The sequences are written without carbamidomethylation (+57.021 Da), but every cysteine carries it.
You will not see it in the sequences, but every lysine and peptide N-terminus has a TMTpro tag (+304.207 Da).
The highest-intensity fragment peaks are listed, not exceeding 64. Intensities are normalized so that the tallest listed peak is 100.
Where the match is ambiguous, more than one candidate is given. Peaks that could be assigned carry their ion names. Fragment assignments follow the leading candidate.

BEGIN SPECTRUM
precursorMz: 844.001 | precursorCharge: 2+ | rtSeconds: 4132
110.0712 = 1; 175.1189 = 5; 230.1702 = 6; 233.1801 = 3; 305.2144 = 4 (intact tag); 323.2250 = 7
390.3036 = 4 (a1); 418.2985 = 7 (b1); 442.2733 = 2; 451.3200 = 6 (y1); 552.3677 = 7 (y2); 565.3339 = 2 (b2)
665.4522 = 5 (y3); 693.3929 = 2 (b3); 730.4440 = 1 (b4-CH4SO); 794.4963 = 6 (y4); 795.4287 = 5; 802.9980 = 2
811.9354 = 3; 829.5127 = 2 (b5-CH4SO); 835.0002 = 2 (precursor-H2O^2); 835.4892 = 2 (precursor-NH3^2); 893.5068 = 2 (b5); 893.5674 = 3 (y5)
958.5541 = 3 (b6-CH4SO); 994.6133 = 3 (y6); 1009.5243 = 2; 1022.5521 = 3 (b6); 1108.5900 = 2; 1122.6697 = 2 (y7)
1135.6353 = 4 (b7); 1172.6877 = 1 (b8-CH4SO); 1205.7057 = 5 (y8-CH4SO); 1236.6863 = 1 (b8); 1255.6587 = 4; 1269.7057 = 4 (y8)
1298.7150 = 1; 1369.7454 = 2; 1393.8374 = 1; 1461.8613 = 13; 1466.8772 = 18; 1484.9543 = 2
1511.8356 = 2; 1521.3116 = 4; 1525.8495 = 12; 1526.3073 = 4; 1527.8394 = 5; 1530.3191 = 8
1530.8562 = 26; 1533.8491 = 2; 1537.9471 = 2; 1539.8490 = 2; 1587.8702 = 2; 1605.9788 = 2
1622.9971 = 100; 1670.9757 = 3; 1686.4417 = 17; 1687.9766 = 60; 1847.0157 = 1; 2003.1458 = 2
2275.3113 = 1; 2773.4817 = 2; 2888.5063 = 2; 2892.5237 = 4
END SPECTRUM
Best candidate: IM(ox)QTVEITK, probability 99%
Chemical formula: C62[13C]14H133N13[15N]4O22S
Matched intensity: 20%
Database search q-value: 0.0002
Source protein: Septin-4 (Septin4, A0A096MJN4)
Precursor neutral mass: 1685.987 Da

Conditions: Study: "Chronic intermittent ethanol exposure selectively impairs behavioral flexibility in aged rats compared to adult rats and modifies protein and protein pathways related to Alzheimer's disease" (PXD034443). Sample species: Rattus norvegicus. The sample: material: hippocampus; time: young adult (8 weeks old at start); tmt mix: ethanol gavage and water gavage rats; fraction: 6. Digestion: trypsin. The instrument used was Q Exactive HF.